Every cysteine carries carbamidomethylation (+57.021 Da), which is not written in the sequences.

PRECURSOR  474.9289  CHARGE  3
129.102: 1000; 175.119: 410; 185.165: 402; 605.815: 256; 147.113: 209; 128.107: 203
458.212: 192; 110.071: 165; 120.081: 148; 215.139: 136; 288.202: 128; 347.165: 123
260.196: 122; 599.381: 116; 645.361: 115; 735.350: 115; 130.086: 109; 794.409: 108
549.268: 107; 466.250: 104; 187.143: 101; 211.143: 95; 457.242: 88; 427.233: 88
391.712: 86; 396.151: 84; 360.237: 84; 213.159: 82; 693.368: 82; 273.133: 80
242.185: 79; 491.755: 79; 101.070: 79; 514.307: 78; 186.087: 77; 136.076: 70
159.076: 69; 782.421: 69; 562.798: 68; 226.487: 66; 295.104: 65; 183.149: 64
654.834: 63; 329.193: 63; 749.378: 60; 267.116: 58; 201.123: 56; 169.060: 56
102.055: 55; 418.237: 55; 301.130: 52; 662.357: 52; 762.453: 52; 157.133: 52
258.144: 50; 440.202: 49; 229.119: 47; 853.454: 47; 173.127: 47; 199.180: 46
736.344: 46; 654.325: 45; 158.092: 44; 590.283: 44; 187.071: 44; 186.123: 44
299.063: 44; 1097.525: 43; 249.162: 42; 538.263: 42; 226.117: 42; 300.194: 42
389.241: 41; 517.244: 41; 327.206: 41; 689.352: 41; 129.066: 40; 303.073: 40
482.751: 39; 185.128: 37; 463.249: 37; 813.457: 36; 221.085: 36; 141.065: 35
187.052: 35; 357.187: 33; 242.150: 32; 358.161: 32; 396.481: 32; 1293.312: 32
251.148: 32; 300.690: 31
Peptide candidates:
- VILDEAHNIKDR (confidence 99%)
Formula: C61H103N19O20; Calculated monoisotopic mass: 1421.7627 Da; Precursor mass error: +1.5 ppm; Matched intensity: 27%; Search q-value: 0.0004; Protein's organism: Saccharomyces cerevisiae; Observed mass: 1421.765 Da
Annotation:
  102.055 imm. E
  110.071 imm. H
  158.092 y1-NH3
  175.119 y1
  185.165 a2
  213.159 b2
  358.161 internal-LDE
  391.712 y6^2
  418.237 y3
  427.233 y7^2
  482.751 y8-H2O^2
  491.755 y8^2
  549.268 y9^2
  605.815 y10^2
  645.361 y5
  662.357 y11^2
  782.421 y6
  853.454 y7
  1097.525 y9

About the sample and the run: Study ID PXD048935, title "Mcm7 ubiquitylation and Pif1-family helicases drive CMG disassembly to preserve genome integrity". The specimen is from Saccharomyces cerevisiae. Experimental condition: strain: W303 background; material: cell extract immunoprecipitate; time: mid S-phase; extract: IgG immunoprecipitation, gel lane cut into 40 slices. Digestion protease: trypsin. Measurements were performed with Orbitrap Exploris 480 as the instrument.